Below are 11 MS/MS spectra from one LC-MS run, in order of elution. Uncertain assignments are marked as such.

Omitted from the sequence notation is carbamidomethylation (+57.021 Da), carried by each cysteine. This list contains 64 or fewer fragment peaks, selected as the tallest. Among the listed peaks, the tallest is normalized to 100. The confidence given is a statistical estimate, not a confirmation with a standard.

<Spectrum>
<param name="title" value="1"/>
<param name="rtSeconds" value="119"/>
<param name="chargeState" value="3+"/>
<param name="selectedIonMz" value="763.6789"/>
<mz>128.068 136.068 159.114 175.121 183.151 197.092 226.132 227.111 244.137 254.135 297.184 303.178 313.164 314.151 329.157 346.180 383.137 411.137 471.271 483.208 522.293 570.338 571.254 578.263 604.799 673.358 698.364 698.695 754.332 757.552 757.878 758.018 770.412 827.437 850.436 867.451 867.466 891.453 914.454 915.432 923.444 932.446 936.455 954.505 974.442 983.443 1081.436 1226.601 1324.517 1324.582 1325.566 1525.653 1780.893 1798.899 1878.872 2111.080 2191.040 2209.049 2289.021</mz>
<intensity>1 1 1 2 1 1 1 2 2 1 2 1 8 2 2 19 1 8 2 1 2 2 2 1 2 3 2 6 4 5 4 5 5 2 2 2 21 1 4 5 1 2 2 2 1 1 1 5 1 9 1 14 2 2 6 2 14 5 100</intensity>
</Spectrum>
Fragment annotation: 867.466 y8+, 346.180 y3+, 1324.582 b12-H3PO4+, 313.164 b3-H3PO4+, 411.137 b3+, 1878.872 y17+, 770.412 y7+, 754.332 b6+, 914.454 b9-H3PO4+, 673.358 y6+, 227.111 b2-NH3+, 1780.893 y17-H3PO4+, 244.137 b2+, 850.436 y8-NH3+, 329.157 y3-NH3+, 522.293 internal PPLVD, 954.505 y9+, 175.121 y1+, 923.444 b17-H3PO4++, 226.132 b2-H2O+, 383.137 a3+, 974.442 y18-H3PO4++, 1081.436 b10-H3PO4+
Best match: SRS(ph)PFVSNGS(ph)RSPPLVDGNR
P(correct): 0.65
Could also be: SRS(ph)PFVSNGSRS(ph)PPLVDGNR, probability 0.15; SRS(ph)PFVS(ph)NGSRSPPLVDGNR, probability 0.15

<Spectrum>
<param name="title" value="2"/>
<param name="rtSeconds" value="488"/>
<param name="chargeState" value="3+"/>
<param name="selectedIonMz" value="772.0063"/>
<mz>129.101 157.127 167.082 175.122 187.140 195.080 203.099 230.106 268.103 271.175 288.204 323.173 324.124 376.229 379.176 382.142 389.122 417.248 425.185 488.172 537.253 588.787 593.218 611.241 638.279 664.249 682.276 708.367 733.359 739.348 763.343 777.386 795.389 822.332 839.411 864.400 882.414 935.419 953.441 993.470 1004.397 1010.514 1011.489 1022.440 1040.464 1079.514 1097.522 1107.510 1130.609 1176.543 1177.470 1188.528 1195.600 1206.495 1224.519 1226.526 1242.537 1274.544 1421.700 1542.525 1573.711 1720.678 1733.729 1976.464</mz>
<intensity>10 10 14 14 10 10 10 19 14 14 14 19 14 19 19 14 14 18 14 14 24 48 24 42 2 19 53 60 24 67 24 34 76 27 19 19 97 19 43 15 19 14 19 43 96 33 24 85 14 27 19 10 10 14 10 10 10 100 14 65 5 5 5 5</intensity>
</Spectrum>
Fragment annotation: 1274.544 y10+, 1040.464 b11+, 795.389 y6+, 739.348 precursor-H3PO4+++, 708.367 y5+, 682.276 b7+, 588.787 y10-H3PO4++, 1022.440 b11-H2O+, 953.441 b10+, 611.241 b6+, 777.386 y6-H2O+, 1079.514 y9-H3PO4+, 1176.543 y10-H3PO4+, 1177.470 y9+, 864.400 b9-H2O+, 935.419 b10-H2O+, 417.248 y3+, 993.470 y19-H3PO4++, 175.122 y1+, 271.175 y2-NH3+, 288.204 y2+, 425.185 b4+, 203.099 a2+
Best match: ETGHADAISASPSQS(ph)SYQELR
P(correct): 0.55
Could also be: ETGHADAISASPSQSS(ph)YQELR, probability 0.30; ETGHADAISASPS(ph)QSSYQELR, probability 0.15

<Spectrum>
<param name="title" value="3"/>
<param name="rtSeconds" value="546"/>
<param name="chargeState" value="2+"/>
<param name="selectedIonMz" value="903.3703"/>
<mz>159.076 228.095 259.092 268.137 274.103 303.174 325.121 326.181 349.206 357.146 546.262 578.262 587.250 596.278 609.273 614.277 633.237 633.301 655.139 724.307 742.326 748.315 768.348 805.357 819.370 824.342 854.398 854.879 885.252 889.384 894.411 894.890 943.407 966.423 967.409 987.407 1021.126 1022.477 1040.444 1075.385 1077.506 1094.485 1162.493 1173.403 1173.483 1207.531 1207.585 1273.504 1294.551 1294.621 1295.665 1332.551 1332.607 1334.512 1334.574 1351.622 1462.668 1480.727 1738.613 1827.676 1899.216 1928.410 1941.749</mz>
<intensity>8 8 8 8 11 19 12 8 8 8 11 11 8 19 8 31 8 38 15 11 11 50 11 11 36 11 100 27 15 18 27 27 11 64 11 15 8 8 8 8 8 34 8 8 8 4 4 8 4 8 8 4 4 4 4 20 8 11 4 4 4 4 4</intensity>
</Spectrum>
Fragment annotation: 854.398 precursor-H3PO4++, 966.423 y9+, 748.315 y7+, 633.301 y6+, 819.370 y8+, 1094.485 y10+, 614.277 b7-H3PO4+, 1351.622 y13+, 303.174 y2+, 274.103 internal EGS, 546.262 y5+, 742.326 b8-H3PO4+, 824.342 y15++, 159.076 b2+, 228.095 b3-H3PO4+, 357.146 b4-H3PO4+, 1162.493 b12-H3PO4+, 1294.621 y12+, 1462.668 y14-H2O+, 1207.585 y11+, 1334.574 y13-NH3+
Best match: SAS(ph)EGSLQFADSGADQR
P(correct): 0.85
Could also be: S(ph)ASEGSLQFADSGADQR, probability 0.10

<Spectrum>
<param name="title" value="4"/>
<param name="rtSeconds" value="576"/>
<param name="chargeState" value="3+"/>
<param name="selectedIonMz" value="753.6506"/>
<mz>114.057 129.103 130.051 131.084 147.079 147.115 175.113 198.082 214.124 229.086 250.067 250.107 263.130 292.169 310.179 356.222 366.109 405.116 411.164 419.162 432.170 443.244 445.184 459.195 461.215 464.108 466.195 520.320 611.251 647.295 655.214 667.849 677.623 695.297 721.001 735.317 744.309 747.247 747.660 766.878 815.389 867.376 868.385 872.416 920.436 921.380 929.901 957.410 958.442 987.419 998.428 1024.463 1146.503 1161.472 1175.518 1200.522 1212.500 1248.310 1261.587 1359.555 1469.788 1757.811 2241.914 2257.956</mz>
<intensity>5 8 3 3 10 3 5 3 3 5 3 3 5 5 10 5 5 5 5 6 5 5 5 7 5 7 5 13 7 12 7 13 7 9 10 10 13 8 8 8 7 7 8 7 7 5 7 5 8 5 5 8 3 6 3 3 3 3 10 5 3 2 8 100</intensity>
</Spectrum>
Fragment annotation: 520.320 y4+, 667.849 y11++, 147.079 y2-NH3++, 310.179 y2+, 721.001 precursor-H3PO4+++, 747.247 b13-H2O++, 747.660 precursor-H2O+++, 129.103 y1-H2O+, 766.878 y13-H3PO4++, 1024.463 y18-H3PO4++, 929.901 y15++, 114.057 b1+, 229.086 b2+, 292.169 y2-H2O+, 443.244 y7++, 921.380 y15-NH3++, 987.419 y16++, 147.115 y1+
Best match: (ac)-ADGDNNES(ph)PQSHHDLPLYK
P(correct): 0.98
Could also be: none in contention

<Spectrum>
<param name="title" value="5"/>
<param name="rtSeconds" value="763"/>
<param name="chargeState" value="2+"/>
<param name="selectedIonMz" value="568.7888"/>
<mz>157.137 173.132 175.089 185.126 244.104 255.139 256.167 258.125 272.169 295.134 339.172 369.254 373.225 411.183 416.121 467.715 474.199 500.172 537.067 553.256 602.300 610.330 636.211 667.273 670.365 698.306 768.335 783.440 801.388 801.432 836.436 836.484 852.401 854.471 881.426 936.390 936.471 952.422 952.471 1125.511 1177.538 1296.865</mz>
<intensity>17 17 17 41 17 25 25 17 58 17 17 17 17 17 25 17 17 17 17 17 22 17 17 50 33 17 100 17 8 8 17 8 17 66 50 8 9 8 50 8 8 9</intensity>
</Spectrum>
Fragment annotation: 768.335 y6+, 854.471 y8-H3PO4+, 272.169 y2+, 667.273 y5+, 881.426 y7+, 185.126 b2+, 670.365 y6-H3PO4+, 256.167 b3+, 157.137 a2+, 369.254 b4+, 467.715 y8-H2O++, 783.440 y7-H3PO4+
Best match: AIALTVDT(ph)PR
P(correct): 0.90
Could also be: AIALT(ph)VDTPR, probability 0.10

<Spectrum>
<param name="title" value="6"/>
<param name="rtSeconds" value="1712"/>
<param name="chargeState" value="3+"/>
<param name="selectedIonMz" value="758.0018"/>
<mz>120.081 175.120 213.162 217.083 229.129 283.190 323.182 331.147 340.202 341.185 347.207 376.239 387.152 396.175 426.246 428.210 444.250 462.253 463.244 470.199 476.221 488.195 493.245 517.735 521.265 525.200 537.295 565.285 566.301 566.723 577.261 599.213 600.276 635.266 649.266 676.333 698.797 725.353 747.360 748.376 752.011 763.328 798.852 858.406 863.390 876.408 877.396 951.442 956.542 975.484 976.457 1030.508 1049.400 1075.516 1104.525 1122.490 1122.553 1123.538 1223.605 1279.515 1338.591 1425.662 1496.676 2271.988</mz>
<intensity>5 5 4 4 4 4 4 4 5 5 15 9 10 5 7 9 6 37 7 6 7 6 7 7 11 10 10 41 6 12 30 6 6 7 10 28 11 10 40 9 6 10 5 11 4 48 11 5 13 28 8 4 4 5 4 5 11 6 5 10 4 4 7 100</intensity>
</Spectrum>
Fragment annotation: 876.408 y8+, 565.285 b5-H3PO4+, 747.360 y7+, 577.261 y5+, 975.484 y9+, 676.333 y6+, 347.207 y3+, 566.723 b10-H2O++, 698.797 b12++, 858.406 y8-H2O+, 1122.553 y10+, 387.152 internal PSSD, 649.266 b11++, 763.328 b13++, 525.200 b9++, 725.353 precursor-H3PO4+++, 1279.515 b11-H2O+, 476.221 b9-H3PO4++, 600.276 b11-H3PO4++, 752.011 precursor-H2O+++, 1223.605 y11+, 120.081 immonium F, 175.120 y1+, 798.852 b14++, 951.442 b9-H3PO4+, 229.129 y2-NH3+, 217.083 internal DT, 1049.400 b9+, 1104.525 y10-H2O+, 1425.662 y13+
Best match: RTTS(ph)HPSSDTFVEAVDDTAR
P(correct): 0.55
Could also be: RTT(ph)SHPSSDTFVEAVDDTAR, probability 0.15; RT(ph)TSHPSSDTFVEAVDDTAR, probability 0.15; RTTSHPS(ph)SDTFVEAVDDTAR, probability 0.05

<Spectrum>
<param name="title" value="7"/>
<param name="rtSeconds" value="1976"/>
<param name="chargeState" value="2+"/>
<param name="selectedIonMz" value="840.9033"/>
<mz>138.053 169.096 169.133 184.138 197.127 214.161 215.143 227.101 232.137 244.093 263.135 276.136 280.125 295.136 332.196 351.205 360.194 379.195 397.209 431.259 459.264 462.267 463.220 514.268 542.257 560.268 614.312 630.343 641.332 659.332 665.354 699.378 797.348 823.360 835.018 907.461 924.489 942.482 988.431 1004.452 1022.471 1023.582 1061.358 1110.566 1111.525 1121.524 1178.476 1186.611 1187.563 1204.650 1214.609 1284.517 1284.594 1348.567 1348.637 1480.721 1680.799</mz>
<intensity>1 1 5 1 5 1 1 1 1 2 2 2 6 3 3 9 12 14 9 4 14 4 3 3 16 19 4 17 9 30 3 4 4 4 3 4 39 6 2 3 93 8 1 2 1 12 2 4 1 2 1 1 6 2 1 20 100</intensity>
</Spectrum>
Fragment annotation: 1680.799 precursor+, 1022.471 y9+, 924.489 y9-H3PO4+, 659.332 b6+, 1480.721 y13+, 560.268 b5+, 630.343 y6+, 542.257 b5-H2O+, 379.195 b4-H2O+, 1121.524 y10+, 641.332 b6-H2O+, 397.209 b4+, 1284.594 y11+, 280.125 b3-H2O+, 169.133 internal PV-CO, 197.127 internal PV, 699.378 y7-H3PO4+, 1186.611 y11-H3PO4+, 797.348 y7+, 1004.452 y9-H2O+, 263.135 internal VY, 1348.637 b12+, 169.096 internal AP, 232.137 y2+
Best match: EAPVYVPQS(ph)PSLTGR
P(correct): 0.98
Could also be: none in contention

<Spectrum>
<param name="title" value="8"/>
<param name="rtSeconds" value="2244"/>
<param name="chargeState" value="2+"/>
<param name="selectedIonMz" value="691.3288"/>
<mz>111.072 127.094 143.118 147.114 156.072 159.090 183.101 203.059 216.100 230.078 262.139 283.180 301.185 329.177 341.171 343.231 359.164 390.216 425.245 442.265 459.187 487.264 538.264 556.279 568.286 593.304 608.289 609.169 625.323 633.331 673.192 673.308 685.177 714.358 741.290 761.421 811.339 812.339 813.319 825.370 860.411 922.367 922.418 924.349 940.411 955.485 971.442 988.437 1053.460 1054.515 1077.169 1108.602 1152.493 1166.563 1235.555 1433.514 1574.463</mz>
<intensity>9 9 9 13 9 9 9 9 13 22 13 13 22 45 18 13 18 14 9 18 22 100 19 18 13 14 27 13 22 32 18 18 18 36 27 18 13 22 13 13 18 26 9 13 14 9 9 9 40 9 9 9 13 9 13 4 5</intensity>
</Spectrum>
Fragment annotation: 487.264 y4+, 329.177 b4+, 1053.460 y9+, 714.358 y7-H3PO4+, 741.290 y6+, 922.367 y8-H2O+, 812.339 y7+, 442.265 b5+, 556.279 y5-H3PO4+, 940.411 y8+, 390.216 y3+, 147.114 y1+, 216.100 b3+, 1235.555 b12+, 159.090 immonium W, 955.485 y9-H3PO4+, 1166.563 y10+
Best match: ASGLLQASS(ph)PGWK
P(correct): 0.75
Could also be: ASGLLQAS(ph)SPGWK, probability 0.25

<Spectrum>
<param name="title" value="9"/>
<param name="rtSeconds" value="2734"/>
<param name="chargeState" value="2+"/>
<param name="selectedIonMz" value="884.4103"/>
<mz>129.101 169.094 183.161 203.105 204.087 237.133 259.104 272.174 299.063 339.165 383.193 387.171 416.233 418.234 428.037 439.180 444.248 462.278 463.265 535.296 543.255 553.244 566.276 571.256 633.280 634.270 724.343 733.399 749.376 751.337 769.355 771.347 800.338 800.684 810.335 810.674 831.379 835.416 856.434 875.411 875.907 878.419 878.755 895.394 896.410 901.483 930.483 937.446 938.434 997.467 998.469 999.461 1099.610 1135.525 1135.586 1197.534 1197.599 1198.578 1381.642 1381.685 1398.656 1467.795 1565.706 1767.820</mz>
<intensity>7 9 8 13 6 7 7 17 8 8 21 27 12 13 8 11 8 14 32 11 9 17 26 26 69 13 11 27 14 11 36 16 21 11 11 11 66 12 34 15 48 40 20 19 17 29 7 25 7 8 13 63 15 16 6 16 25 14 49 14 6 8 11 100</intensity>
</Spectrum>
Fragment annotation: 1767.820 precursor+, 633.280 y5+, 831.379 y7+, 999.461 y9+, 1381.642 y13+, 875.907 precursor-NH3++, 769.355 b7+, 901.483 y9-H3PO4+, 387.171 b3+, 733.399 y7-H3PO4+, 571.256 b5+, 937.446 b9+, 383.193 internal PSPT, 272.174 y2+, 553.244 b5-H2O+, 1135.525 b11+, 875.411 precursor-H2O++, 1099.610 y11-H3PO4+, 835.416 precursor-H3PO4++, 535.296 y5-H3PO4+, 751.337 b7-H2O+, 543.255 a5+, 259.104 b2+, 1398.656 b14-H3PO4+
Best match: (pyro)-QFQPSPTPAPTPPS(ph)PR
P(correct): 0.90
Could also be: none in contention

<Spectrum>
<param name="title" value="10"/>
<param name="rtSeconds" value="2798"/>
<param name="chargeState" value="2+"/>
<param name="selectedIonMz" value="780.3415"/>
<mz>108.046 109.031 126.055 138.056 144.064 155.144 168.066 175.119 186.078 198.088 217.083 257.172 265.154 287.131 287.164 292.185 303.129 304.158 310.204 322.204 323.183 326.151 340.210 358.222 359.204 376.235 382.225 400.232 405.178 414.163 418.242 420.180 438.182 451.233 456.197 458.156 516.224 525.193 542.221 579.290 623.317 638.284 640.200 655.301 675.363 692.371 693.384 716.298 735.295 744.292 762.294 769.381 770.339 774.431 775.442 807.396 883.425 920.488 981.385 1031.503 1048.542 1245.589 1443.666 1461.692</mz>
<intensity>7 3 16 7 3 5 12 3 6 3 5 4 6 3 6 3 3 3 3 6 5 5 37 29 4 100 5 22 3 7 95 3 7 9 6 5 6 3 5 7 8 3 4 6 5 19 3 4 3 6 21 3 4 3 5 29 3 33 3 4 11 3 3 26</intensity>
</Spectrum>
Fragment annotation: 920.488 y7+, 807.396 y6+, 692.371 y5+, 1048.542 y8+, 451.233 y3+, 623.317 y10-H3PO4++, 414.163 b4-H3PO4+, 579.290 y4+, 655.301 b6-H3PO4+, 217.083 b2+, 542.221 b5-H3PO4+, 640.200 b5+, 770.339 b7-H3PO4+, 1031.503 y8-NH3+, 175.119 y1+, 287.131 y2-NH3+, 981.385 b8+, 304.158 y2+, 405.178 internal QFE, 883.425 b8-H3PO4+
Best match: SES(ph)QQLDLQFER
P(correct): 0.98
Could also be: none in contention

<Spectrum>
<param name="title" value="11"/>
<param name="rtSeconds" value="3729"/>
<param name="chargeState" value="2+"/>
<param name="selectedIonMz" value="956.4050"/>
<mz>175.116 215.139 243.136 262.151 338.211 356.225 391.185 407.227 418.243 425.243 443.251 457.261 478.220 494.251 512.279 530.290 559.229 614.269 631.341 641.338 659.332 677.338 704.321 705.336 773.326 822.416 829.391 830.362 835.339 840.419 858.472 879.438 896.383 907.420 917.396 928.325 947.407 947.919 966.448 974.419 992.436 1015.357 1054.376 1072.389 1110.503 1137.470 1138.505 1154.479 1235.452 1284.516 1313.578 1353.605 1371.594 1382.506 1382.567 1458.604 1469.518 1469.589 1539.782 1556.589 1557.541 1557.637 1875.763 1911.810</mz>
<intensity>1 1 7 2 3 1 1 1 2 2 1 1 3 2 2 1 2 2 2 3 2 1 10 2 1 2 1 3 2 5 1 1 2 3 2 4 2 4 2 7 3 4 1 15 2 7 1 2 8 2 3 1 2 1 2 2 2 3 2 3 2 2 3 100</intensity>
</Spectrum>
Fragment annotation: 1072.389 y10+, 704.321 y6+, 1235.452 y11+, 974.419 y10-H3PO4+, 243.136 b2+, 1137.470 y11-H3PO4+, 840.419 b7+, 1015.357 y9+, 928.325 y8+, 907.420 precursor-H3PO4++, 1556.589 y14+, 830.362 y8-H3PO4+, 478.220 y4+, 338.211 b3-H2O+, 1371.594 y13-H3PO4+, 1458.604 y14-H3PO4+, 822.416 b7-H2O+, 947.407 precursor-H2O++, 835.339 y15++, 659.332 b6-H2O+, 512.279 b5-H2O+, 917.396 y9-H3PO4+, 1110.503 b11-H3PO4+, 966.448 b9-H2O+, 425.243 b4-H2O+, 262.151 y2+, 879.438 b8-H2O+, 175.116 y1+, 443.251 b4+, 677.338 b6+, 530.290 b5+, 1054.376 y10-H2O+, 1382.506 y12+, 215.139 a2+
Best match: ELLSSFYGSGS(ph)PESESR
P(correct): 0.99
Could also be: none in contention

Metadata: The study looks for phosphoproteins that act downstream of SnRK2 protein kinases in abscisic acid (ABA) signalling in the moss Physcomitrella patens. Phosphoproteomes of a SnRK2 quadruple knockout mutant were measured by label-free LC-MS/MS, presumably alongside wild type. Phosphopeptide analysis by LC-MS/MS on a TripleTOF 5600; identification with Mascot and label-free quantification with Skyline. The sample: organism: Physcomitrella patens. The digestion used trypsin. MS used: TripleTOF 5600.